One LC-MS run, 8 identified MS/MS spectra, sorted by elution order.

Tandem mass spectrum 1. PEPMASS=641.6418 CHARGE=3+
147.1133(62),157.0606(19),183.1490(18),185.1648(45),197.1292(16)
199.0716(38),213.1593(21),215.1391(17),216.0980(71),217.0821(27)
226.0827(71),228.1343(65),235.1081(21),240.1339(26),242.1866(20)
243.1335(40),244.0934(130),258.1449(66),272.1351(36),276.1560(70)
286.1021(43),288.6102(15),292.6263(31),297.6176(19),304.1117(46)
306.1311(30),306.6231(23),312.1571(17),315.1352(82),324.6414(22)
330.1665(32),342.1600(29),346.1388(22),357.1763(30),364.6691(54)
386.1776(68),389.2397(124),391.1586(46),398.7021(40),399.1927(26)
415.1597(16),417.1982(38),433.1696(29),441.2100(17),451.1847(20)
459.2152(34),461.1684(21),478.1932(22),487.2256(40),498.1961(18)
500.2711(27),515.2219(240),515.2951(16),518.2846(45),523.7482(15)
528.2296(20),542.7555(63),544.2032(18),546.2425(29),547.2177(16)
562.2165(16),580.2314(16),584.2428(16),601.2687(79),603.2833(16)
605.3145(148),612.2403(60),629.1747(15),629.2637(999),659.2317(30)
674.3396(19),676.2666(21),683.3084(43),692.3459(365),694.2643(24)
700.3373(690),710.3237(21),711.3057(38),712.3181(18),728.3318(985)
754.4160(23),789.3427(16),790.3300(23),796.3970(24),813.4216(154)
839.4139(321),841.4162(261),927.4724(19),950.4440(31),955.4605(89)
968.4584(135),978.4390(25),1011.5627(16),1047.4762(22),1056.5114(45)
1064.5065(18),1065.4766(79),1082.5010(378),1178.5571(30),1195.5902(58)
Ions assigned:
147.1133	y(1) +K
276.1560	y(2) +E
389.2397	y(3) +L
518.2846	y(4) +E
605.3145	y(5) +S
692.3459	y(6) +S
839.4139	y(7) +F
968.4584	y(8) +E
1082.5010	y(9) +N
1195.5902	y(10) +I
272.1351	b(2) +RD
386.1776	b(3) +N
515.2219	b(4) +E
629.2637	b(5) +N
315.1352	b(5)²⁺
728.3318	b(6) +V
364.6691	b(6)²⁺
841.4162	b(7) +I
955.4605	b(8) +N
542.7555	b(9)²⁺ +E
258.1449	y(2)-H2O
500.2711	y(4)-H2O
674.3396	y(6)-H2O
950.4440	y(8)-H2O
1065.4766	y(9)-NH3
1178.5571	y(10)-NH3
498.1961	b(4)-NH3
612.2403	b(5)-NH3
306.1311	b(5)-H2O²⁺
306.6231	b(5)-NH3²⁺
710.3237	b(6)-H2O
711.3057	b(6)-NH3
487.2256	a(4)
601.2687	a(5)
700.3373	a(6)
813.4216	a(7)
185.1648	int. VI-CO
199.0716	int. SE-H2O
213.1593	int. VI
215.1391	int. EL-CO
216.0980	int. NE-CO
217.0821	int. SE
226.0827	int. NE-H2O
228.1343	int. IN
235.1081	int. FS
243.1335	int. EL
244.0934	int. NE
286.1021	int. SSE-H2O
304.1117	int. SSE
312.1571	int. SEL-H2O
330.1665	int. SEL
357.1763	int. INE
391.1586	int. NEF
417.1982	int. SSEL
451.1847	int. EFSS
478.1932	int. NEFS
Candidates:
1) RDNENVINEFSSELEK [0.99]
Modifications: none; Matched intensity: 87%; Bonds covered: 14 of 15; Observed mass: 1921.904 Da; Residues the ladder does not order: R1-D2

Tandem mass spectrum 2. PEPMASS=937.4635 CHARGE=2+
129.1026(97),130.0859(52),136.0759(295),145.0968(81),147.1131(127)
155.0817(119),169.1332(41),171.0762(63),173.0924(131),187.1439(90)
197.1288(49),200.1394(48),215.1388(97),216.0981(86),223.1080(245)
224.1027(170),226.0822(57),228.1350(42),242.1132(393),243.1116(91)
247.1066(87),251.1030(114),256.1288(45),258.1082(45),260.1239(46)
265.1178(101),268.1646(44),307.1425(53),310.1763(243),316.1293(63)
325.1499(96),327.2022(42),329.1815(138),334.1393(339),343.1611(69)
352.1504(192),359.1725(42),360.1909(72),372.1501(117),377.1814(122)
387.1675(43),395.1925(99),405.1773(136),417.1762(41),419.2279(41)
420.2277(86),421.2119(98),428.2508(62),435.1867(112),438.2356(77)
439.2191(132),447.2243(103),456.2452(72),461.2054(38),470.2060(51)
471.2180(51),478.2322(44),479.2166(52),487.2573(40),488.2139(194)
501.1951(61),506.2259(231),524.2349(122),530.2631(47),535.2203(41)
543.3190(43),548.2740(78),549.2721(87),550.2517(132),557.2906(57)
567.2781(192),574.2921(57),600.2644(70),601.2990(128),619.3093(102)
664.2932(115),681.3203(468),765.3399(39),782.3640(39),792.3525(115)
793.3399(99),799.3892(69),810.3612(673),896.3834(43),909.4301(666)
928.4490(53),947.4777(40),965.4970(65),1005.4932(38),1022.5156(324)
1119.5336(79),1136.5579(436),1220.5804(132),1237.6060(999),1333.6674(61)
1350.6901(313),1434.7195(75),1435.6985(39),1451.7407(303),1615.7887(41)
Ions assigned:
147.1131	y(1) +K
310.1763	y(2) +Y
439.2191	y(3) +E
567.2781	y(4) +Q
681.3203	y(5) +N
810.3612	y(6) +E
909.4301	y(7) +V
1022.5156	y(8) +L
1136.5579	y(9) +N
1237.6060	y(10) +T
619.3093	y(10)²⁺
1350.6901	y(11) +I
1451.7407	y(12) +T
173.0924	b(2) +AT
260.1239	b(3) +S
524.2349	b(5) +YT
965.4970	b(9)
1435.6985	b(13)
129.1026	y(1)-H2O
130.0859	y(1)-NH3
421.2119	y(3)-H2O
549.2721	y(4)-H2O
550.2517	y(4)-NH3
664.2932	y(5)-NH3
792.3525	y(6)-H2O
793.3399	y(6)-NH3
1005.4932	y(8)-NH3
1119.5336	y(9)-NH3
1220.5804	y(10)-NH3
1333.6674	y(11)-NH3
1434.7195	y(12)-NH3
799.3892	y(13)-NH3²⁺
155.0817	b(2)-H2O
242.1132	b(3)-H2O
405.1773	b(4)-H2O
506.2259	b(5)-H2O
947.4777	b(9)-H2O
145.0968	a(2)
928.4490	precursor-H2O²⁺
187.1439	int. TI-CO
197.1288	int. TI-H2O
200.1394	int. NL-CO
215.1388	int. TI
216.0981	int. TN
223.1080	int. SY-CO
228.1350	int. NL
247.1066	int. YT-H2O
251.1030	int. SY
258.1082	int. QE
265.1178	int. YT
325.1499	int. VEN-H2O
327.2022	int. NLV
329.1815	int. ITN
334.1393	int. TSY-H2O
343.1611	int. VEN
352.1504	int. TSY
372.1501	int. ENQ
428.2508	int. TNLV
456.2452	int. NLVE
471.2180	int. VENQ
501.1951	int. ENQE
136.0759	immonium Y
Candidates:
1) ATSYTITNLVENQEYK [0.99]
Modifications: none; Matched intensity: 80%; Bonds covered: 14 of 15; Observed mass: 1872.912 Da; Residues the ladder does not order: A1-T2

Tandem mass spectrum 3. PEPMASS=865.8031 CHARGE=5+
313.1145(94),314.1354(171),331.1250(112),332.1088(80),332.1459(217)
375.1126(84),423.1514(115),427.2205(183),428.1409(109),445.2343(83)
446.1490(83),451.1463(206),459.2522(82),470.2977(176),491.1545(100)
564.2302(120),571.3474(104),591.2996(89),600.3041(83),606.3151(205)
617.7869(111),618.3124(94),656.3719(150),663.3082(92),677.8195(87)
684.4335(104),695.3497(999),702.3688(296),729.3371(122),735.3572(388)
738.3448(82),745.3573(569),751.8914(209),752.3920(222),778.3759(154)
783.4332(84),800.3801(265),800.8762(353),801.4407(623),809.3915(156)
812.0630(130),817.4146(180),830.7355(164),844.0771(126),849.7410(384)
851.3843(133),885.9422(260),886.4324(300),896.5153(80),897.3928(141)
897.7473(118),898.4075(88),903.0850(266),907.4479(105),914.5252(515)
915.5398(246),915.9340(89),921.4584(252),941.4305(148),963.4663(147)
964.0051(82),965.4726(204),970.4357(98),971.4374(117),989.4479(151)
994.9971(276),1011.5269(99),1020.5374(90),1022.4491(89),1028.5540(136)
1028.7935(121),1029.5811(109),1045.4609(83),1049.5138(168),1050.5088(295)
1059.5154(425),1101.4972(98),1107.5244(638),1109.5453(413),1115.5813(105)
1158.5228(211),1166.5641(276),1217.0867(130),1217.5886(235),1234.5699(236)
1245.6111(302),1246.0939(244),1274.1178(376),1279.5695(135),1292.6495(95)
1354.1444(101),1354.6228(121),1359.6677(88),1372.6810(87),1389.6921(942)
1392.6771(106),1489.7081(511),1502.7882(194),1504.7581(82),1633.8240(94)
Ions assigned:
459.2522	y(3) +FHR
606.3151	y(4) +F
735.3572	y(5) +E
963.4663	y(7) +LD
1050.5088	y(8) +S
1107.5244	y(9) +G
618.3124	y(10)²⁺ +K
1292.6495	y(11) +G
1389.6921	y(12) +P
695.3497	y(12)²⁺
1502.7882	y(13) +L
751.8914	y(13)²⁺
1633.8240	y(14) +M
817.4146	y(14)²⁺
885.9422	y(15)²⁺ +H
921.4584	y(16)²⁺ +A
994.9971	y(17)²⁺ +F
1059.5154	y(18)²⁺ +E
1166.5641	y(20)²⁺ +DV
1217.0867	y(21)²⁺ +T
1245.6111	y(22)²⁺ +G
830.7355	y(22)³⁺
1274.1178	y(23)²⁺ +G
849.7410	y(23)³⁺
903.0850	y(24)³⁺ +C[Carbamidomethyl]
941.4305	y(25)³⁺ +D
970.4357	y(26)³⁺ +S
989.4479	y(27)³⁺ +G
332.1459	b(3) +TET
445.2343	b(4) +I
702.3688	b(6) +KE
801.4407	b(7) +V
914.5252	b(8) +I
1028.5540	b(9) +N
1359.6677	b(12) +SED
1372.6810	y(12)-NH3
314.1354	b(3)-H2O
427.2205	b(4)-H2O
783.4332	b(7)-H2O
896.5153	b(8)-H2O
1011.5269	b(9)-NH3
800.8762	b(15)-H2O²⁺
313.1145	int. NSE-H2O
331.1250	int. NSE
332.1088	int. SED
375.1126	int. DGSD
470.2977	int. IKEV
752.3920	y(13)²⁺+i
1217.5886	y(21)²⁺+i
Candidates:
1) TETIKEVINSEDGSDC[Carbamidomethyl]GGTDVEFAHMLPGKGSLDEFFHR [0.99]
Modifications: carbamidomethylation on C16; Matched intensity: 61%; Bonds covered: 29 of 38; Observed mass: 4323.979 Da; Residues the ladder does not order: T1-T3, K5-E6, S10-D12, D20-V21, L33-D34, F37-R39

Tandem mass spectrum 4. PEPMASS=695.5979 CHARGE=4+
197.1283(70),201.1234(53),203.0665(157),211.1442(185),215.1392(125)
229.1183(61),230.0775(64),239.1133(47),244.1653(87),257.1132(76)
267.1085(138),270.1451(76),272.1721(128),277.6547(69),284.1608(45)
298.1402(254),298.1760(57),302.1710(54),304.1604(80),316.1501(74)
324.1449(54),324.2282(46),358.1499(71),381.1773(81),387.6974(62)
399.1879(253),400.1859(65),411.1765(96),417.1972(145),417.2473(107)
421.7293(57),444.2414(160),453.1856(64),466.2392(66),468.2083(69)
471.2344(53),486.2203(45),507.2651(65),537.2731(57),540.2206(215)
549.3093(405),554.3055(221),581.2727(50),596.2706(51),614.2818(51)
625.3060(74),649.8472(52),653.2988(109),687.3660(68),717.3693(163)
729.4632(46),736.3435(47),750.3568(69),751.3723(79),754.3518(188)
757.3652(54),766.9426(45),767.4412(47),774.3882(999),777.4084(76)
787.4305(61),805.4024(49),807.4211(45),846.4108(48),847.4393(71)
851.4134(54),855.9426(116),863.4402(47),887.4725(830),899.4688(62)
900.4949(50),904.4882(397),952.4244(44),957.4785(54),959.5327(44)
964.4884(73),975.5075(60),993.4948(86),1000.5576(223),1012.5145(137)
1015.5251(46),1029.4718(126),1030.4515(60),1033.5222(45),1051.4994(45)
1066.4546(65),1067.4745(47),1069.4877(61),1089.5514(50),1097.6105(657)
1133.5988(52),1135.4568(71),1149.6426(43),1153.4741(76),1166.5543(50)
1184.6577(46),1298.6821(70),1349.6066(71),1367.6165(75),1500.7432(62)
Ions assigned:
304.1604	y(2) +ER
417.2473	y(3) +I
554.3055	y(4) +H
277.6547	y(4)²⁺
717.3693	y(5) +Y
774.3882	y(6) +G
387.6974	y(6)²⁺
887.4725	y(7) +L
444.2414	y(7)²⁺
1000.5576	y(8) +I
1097.6105	y(9) +P
549.3093	y(9)²⁺
1298.6821	y(12) +GGS
649.8472	y(12)²⁺
1500.7432	y(14) +SD
807.4211	y(15)²⁺ +L
855.9426	y(16)²⁺ +P
203.0665	b(2) +DS
316.1501	b(3) +I
417.1972	b(4) +T
1069.4877	b(9)
1166.5543	b(10) +P
537.2731	y(4)-NH3
757.3652	y(6)-NH3
847.4393	y(16)-NH3²⁺
298.1402	b(3)-H2O
399.1879	b(4)-H2O
197.1283	int. IT-H2O
201.1234	int. SI
211.1442	int. PL
215.1392	int. IT
230.0775	int. DGG
239.1133	int. HE-CO
267.1085	int. HE
284.1608	int. SIT-H2O
298.1760	int. PLS
302.1710	int. SIT
324.1449	int. WH
324.2282	int. PIL
358.1499	int. GYH
411.1765	int. SWH
453.1856	int. WHE
471.2344	int. LGYH
540.2206	int. SWHE
Candidates:
1) DSITISWHEPLSDGGSPILGYHIER [0.99]
Modifications: none; Matched intensity: 63%; Bonds covered: 15 of 24; Observed mass: 2778.362 Da; Residues the ladder does not order: D1-S2, I5-E9, S12-D13, G14-S16, E24-R25

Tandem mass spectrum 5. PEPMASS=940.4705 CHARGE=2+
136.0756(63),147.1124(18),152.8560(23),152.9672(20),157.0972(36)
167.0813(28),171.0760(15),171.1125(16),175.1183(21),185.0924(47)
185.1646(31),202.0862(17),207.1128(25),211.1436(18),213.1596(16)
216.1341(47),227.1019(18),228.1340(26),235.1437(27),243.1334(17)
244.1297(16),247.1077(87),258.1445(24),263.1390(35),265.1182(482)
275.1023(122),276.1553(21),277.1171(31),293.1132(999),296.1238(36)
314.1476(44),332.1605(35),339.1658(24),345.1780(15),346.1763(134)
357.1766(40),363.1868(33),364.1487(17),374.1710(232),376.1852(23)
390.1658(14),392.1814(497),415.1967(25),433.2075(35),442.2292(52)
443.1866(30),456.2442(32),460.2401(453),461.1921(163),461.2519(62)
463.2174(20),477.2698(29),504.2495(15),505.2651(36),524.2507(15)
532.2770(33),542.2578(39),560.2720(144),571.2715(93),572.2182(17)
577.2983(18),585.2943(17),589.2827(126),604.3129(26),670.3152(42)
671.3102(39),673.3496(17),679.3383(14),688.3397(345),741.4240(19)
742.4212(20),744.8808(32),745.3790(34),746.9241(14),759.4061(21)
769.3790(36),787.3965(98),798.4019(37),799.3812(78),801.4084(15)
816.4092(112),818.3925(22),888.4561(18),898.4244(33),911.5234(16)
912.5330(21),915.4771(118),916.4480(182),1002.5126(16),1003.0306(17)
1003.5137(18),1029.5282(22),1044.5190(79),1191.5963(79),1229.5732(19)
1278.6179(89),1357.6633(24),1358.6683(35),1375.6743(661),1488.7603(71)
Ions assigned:
147.1124	y(1) +K
276.1553	y(2) +E
363.1868	y(3) +S
460.2401	y(4) +P
589.2827	y(5) +E
816.4092	y(7) +QV
915.4771	y(8) +V
1044.5190	y(9) +E
1191.5963	y(10) +F
1278.6179	y(11) +S
1375.6743	y(12) +P
1488.7603	y(13) +L
744.8808	y(13)²⁺
293.1132	b(2) +EY
392.1814	b(3) +V
505.2651	b(4) +L
258.1445	y(2)-H2O
345.1780	y(3)-H2O
442.2292	y(4)-H2O
571.2715	y(5)-H2O
798.4019	y(7)-H2O
799.3812	y(7)-NH3
1357.6633	y(12)-H2O
679.3383	y(12)-H2O²⁺
275.1023	b(2)-H2O
374.1710	b(3)-H2O
265.1182	a(2)
477.2698	a(4)
157.0972	int. PS-CO
167.0813	int. PS-H2O
185.0924	int. PS
185.1646	int. VL-CO
211.1436	int. LP
213.1596	int. VL
227.1019	int. EP
228.1340	int. VQ
235.1437	int. YV-CO
263.1390	int. YV
277.1171	int. FE
314.1476	int. PSF-H2O
332.1605	int. PSF
339.1658	int. EVQ-H2O
357.1766	int. EVQ
364.1487	int. SFE
376.1852	int. FEV
456.2442	int. EVQV
463.2174	int. SFEV
560.2720	int. PSFEV
136.0756	immonium Y
745.3790	y(13)²⁺+i
1358.6683	y(12)-H2O+i
Candidates:
1) EYVLPSFEVQVEPSEK [0.99]
Modifications: none; Matched intensity: 73%; Bonds covered: 13 of 15; Observed mass: 1878.926 Da; Residues the ladder does not order: E1-Y2, Q10-V11

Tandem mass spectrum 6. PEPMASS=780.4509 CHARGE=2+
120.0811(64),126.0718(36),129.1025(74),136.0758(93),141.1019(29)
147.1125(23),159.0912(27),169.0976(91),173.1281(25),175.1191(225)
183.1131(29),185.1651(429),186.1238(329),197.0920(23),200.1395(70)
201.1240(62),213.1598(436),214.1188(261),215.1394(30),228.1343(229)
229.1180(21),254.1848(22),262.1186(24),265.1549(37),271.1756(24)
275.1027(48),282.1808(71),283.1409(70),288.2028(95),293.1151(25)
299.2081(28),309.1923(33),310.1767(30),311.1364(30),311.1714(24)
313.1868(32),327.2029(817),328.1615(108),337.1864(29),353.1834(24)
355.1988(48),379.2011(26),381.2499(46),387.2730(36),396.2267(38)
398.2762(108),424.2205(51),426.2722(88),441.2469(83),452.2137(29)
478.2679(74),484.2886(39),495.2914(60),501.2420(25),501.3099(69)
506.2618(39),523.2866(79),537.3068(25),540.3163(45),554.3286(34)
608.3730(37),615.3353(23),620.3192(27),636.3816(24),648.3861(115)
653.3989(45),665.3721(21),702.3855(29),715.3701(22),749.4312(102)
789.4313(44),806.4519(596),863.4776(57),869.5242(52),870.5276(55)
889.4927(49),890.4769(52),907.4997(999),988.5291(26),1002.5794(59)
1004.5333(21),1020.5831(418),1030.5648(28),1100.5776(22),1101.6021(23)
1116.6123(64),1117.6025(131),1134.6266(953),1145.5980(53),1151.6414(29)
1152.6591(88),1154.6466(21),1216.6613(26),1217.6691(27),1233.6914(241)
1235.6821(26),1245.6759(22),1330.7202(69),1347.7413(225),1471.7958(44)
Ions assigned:
175.1191	y(1) +R
288.2028	y(2) +I
387.2730	y(3) +V
501.3099	y(4) +N
648.3861	y(5) +F
749.4312	y(6) +T
806.4519	y(7) +G
907.4997	y(8) +T
1020.5831	y(9) +L
1134.6266	y(10) +N
1233.6914	y(11) +V
1347.7413	y(12) +N
213.1598	b(2) +VL
327.2029	b(3) +N
426.2722	b(4) +V
540.3163	b(5) +N
653.3989	b(6) +L
271.1756	y(2)-NH3
484.2886	y(4)-NH3
789.4313	y(7)-NH3
889.4927	y(8)-H2O
890.4769	y(8)-NH3
1002.5794	y(9)-H2O
1116.6123	y(10)-H2O
1117.6025	y(10)-NH3
1216.6613	y(11)-NH3
1330.7202	y(12)-NH3
665.3721	y(12)-H2O²⁺
309.1923	b(3)-H2O
310.1767	b(3)-NH3
523.2866	b(5)-NH3
185.1651	a(2)
299.2081	a(3)
398.2762	a(4)
186.1238	int. NV-CO
200.1395	int. LN-CO
214.1188	int. NV
215.1394	int. LT
228.1343	int. LN
262.1186	int. FN
328.1615	int. NVN
441.2469	int. LNVN
120.0811	immonium F
1217.6691	y(11)-NH3+i
Candidates:
1) VLNVNLTGTFNVIR [0.99]
Modifications: none; Matched intensity: 79%; Bonds covered: 12 of 13; Source protein: 3-hydroxyacyl-CoA dehydrogenase type-2 (HSD17B10, A0A8D1WB63); Species: Sus scrofa; Observed mass: 1558.887 Da; Residues the ladder does not order: V1-L2

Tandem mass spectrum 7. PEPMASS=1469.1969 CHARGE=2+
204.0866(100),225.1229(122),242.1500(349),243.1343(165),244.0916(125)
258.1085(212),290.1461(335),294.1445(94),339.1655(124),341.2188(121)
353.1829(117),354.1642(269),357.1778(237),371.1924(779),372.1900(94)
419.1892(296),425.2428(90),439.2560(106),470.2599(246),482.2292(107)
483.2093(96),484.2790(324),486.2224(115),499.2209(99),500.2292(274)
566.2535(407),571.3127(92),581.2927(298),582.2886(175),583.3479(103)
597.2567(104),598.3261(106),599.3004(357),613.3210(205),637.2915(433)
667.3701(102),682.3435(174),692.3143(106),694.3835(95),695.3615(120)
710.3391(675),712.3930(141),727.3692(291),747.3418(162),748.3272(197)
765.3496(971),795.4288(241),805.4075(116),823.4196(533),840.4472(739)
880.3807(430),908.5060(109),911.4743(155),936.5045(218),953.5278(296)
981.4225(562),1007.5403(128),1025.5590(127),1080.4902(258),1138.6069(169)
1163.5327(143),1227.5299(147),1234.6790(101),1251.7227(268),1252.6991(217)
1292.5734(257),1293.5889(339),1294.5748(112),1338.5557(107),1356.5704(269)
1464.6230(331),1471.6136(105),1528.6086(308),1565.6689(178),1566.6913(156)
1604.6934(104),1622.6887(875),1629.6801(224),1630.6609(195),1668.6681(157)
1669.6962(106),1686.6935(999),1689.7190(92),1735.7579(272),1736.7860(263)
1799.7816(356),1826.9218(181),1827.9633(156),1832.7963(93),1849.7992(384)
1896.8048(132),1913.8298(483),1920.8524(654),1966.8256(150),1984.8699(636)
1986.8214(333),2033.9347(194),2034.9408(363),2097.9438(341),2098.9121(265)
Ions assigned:
290.1461	y(2) +DR
419.1892	y(3) +E
566.2535	y(4) +F
637.2915	y(5) +A
765.3496	y(6) +Q
880.3807	y(7) +D
981.4225	y(8) +T
1080.4902	y(9) +V
1227.5299	y(10) +M[Oxidation]
1356.5704	y(11) +E
1471.6136	y(12) +D
1528.6086	y(13) +G
1629.6801	y(14) +T
1686.6935	y(15) +G
1799.7816	y(16) +L
1913.8298	y(17) +N
1984.8699	y(18) +A
2097.9438	y(19) +I
242.1500	b(2) +LQ
371.1924	b(3) +E
484.2790	b(4) +L
613.3210	b(5) +E
727.3692	b(6) +N
840.4472	b(7) +L
953.5278	b(8) +I
1138.6069	b(10) +AN
747.3418	y(6)-H2O
748.3272	y(6)-NH3
1163.5327	y(10)-CH4SO
1292.5734	y(11)-CH4SO
1338.5557	y(11)-H2O
1464.6230	y(13)-CH4SO
1565.6689	y(14)-CH4SO
1622.6887	y(15)-CH4SO
1668.6681	y(15)-H2O
1669.6962	y(15)-NH3
1896.8048	y(17)-NH3
1920.8524	y(18)-CH4SO
1966.8256	y(18)-H2O
2033.9347	y(19)-CH4SO
225.1229	b(2)-NH3
353.1829	b(3)-H2O
354.1642	b(3)-NH3
710.3391	b(6)-NH3
823.4196	b(7)-NH3
936.5045	b(8)-NH3
1007.5403	b(9)-NH3
1234.6790	b(11)-NH3
243.1343	int. EL
244.0916	int. EN
258.1085	int. QE
339.1655	int. LEN-H2O
341.2188	int. NLI
357.1778	int. LEN
470.2599	int. LENL
486.2224	int. ELEN
2034.9408	y(19)-CH4SO+i
Candidates:
1) LQELENLIANLGTGDEM[Oxidation]VTDQAFEDR [0.99]
Modifications: oxidation on M17; Matched intensity: 72%; Bonds covered: 23 of 25; Observed mass: 2936.379 Da; Residues the ladder does not order: L1-Q2, D25-R26

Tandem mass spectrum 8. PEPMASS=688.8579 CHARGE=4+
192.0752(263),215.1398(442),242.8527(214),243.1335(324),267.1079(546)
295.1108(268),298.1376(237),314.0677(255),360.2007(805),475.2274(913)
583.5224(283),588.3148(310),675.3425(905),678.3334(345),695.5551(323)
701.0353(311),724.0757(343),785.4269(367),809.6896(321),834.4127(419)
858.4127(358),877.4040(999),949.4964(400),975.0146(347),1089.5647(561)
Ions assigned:
360.2007	y(3) +NAR
475.2274	y(4) +D
588.3148	y(5) +L
675.3425	y(6) +S
877.4040	y(8) +SD
1089.5647	y(10) +IV
678.3334	y(12)²⁺ +HE
243.1335	b(2) +LE
975.0146	y(18)-H2O²⁺
215.1398	a(2)
267.1079	int. HE
Candidates:
1) LEEDTVVAVLNTIHEIVSDSLDNAR [0.90]
Modifications: none; Matched intensity: 60%; Bonds covered: 8 of 24; Observed mass: 2751.402 Da; Residues the ladder does not order: L1-E2, E3-I13, H14-E15, I16-V17, S18-D19, N23-R25

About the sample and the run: Sampled organism(s): Sus scrofa domesticus. Porcine hearts decellularized and processed to ECM hydrogel; bottom-up proteomics digestion; LC-MS/MS on Q Exactive HF. Sample details: material: decellularized heart extracellular matrix hydrogel. Digestion protease: trypsin. Mass spectrometer Q Exactive HF, fragmentation HCD.